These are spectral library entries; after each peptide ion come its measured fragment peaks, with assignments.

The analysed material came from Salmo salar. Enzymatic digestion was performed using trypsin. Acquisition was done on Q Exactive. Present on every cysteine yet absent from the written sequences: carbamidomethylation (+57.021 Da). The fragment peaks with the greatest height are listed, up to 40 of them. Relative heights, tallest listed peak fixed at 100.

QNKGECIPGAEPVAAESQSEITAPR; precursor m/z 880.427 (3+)
pic 155.08 / 15 <internal PG>
pic 169.13 / 39 <internal PV-28>
pic 175.12 / 14 <y1>
pic 178.05 / 17
pic 195.09 / 12
pic 197.13 / 22 <internal PV>
pic 226.12 / 30 <internal PGA>
pic 255.14 / 12 <y2-17>
pic 268.17 / 29 <internal IPG>
pic 272.17 / 47 <y2>
pic 327.17 / 15
pic 343.21 / 32 <y3>
pic 355.16 / 71 <internal PGAE>
pic 444.26 / 34 <y4>
pic 452.21 / 18 <internal PGAEP>
pic 468.24 / 15 <internal PVAAE>
pic 551.28 / 16 <internal PGAEPV>
pic 557.34 / 26 <y5>
pic 588.28 / 12
pic 592.77 / 10 <b11^2+>
pic 622.31 / 11
pic 686.38 / 28 <y6>
pic 728.38 / 17 <y14^2+>
pic 773.41 / 57 <y7>
pic 785.36 / 16
pic 796.33 / 11
pic 812.37 / 32 <b7-18>
pic 813.35 / 44 <b7-17>
pic 830.38 / 22 <b7>
pic 901.48 / 31 <y8>
pic 905.45 / 11 <y18^2+>
pic 988.50 / 100 <y9>
pic 1117.54 / 59 <y10>
pic 1166.52 / 10 <b11-18>
pic 1167.51 / 17 <b11-17>
pic 1184.53 / 22 <b11>
pic 1188.58 / 73 <y11>
pic 1259.62 / 69 <y12>
pic 1358.70 / 10 <y13>
pic 1455.74 / 51 <y14>
How sure: secure, 99%

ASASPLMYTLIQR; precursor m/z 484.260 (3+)
pic 159.08 / 25 <b2>
pic 175.12 / 64 <y1>
pic 183.15 / 32
pic 187.14 / 20
pic 199.18 / 20 <internal LI-28>
pic 201.12 / 23
pic 205.10 / 20
pic 210.03 / 61
pic 227.18 / 13 <internal LI>
pic 273.03 / 7
pic 286.15 / 32 <y2-17>
pic 288.20 / 41
pic 298.18 / 14 <internal SPL>
pic 303.18 / 33 <y2>
pic 310.18 / 80
pic 318.18 / 7
pic 342.20 / 7
pic 399.23 / 6 <y3-17>
pic 416.26 / 81 <y3>
pic 425.20 / 22
pic 509.27 / 15 <b6-18>
pic 527.28 / 8 <b6>
pic 529.35 / 66 <y4>
pic 538.29 / 25
pic 551.30 / 6
pic 613.28 / 5
pic 630.39 / 100 <y5>
pic 640.31 / 7 <b7-18>
pic 651.37 / 44
pic 722.31 / 6
pic 737.38 / 33
pic 764.46 / 14
pic 775.45 / 17 <y6-18>
pic 793.46 / 65 <y6>
pic 821.48 / 33
pic 866.43 / 5
pic 906.48 / 22 <y7-18>
pic 924.49 / 38 <y7>
pic 978.54 / 5
pic 1037.58 / 6 <y8>
How sure: secure, 99%